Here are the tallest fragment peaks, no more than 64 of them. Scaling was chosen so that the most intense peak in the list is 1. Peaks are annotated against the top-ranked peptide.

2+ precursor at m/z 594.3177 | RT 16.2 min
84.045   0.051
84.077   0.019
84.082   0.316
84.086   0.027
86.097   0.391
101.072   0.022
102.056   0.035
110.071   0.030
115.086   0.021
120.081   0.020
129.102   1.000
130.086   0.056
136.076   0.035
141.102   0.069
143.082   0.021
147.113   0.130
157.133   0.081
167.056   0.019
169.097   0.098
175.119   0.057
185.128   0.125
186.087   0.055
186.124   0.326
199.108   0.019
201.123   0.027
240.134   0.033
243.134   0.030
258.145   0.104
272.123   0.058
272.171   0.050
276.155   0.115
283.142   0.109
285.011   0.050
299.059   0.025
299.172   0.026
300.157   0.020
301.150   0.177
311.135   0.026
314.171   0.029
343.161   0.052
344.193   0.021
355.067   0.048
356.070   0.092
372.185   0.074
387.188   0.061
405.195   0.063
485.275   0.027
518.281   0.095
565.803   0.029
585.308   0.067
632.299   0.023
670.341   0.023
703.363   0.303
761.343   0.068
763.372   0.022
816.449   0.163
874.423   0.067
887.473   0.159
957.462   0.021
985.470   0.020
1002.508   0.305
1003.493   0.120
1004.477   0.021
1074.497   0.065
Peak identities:
m/z 129.102: y1-H2O
m/z 86.097: imm(L/I)
m/z 186.124: b2
m/z 84.082: imm(K-NH3)
m/z 1002.508: y9
m/z 703.363: y6
m/z 301.150: b3
m/z 816.449: y7
m/z 887.473: y8
m/z 147.113: y1
m/z 185.128: AL internal
m/z 276.155: y2
m/z 283.142: b3-H2O
m/z 258.145: y2-H2O
m/z 169.097: b2-NH3
m/z 518.281: y4
m/z 157.133: AL-CO internal
m/z 372.185: b4
m/z 585.308: parent-H2O++
m/z 405.195: y3
m/z 387.188: y3-H2O
m/z 130.086: y1-NH3
m/z 186.087: GQ internal
m/z 84.045: imm(E-H2O)
m/z 102.056: imm(E)
m/z 243.134: LE internal
m/z 565.803: y10++
m/z 485.275: b5
m/z 299.172: LGQ internal
m/z 670.341: b7
m/z 101.072: imm(Q)
m/z 344.193: a4
m/z 300.157: DAL internal
m/z 985.470: y9-NH3
Proposed sequence: GKDALGQLEEK
Conf.: 0.99
Other contenders: none
PTMs: none | Molecular formula: C50H86N14O19 | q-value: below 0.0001 | Source protein: Tetratricopeptide repeat protein (MXAN_5319, Q1D1K3) | Residues: 428-438 | Protein's organism: Myxococcus xanthus | Precursor neutral mass: 1186.621 Da

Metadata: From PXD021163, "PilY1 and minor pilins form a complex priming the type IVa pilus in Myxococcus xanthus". The sample material stems from Myxococcus xanthus DK 1622. Sample details: strain: DK1622 derivative. enzyme=trypsin. Tandem mass spectra were obtained on Q Exactive.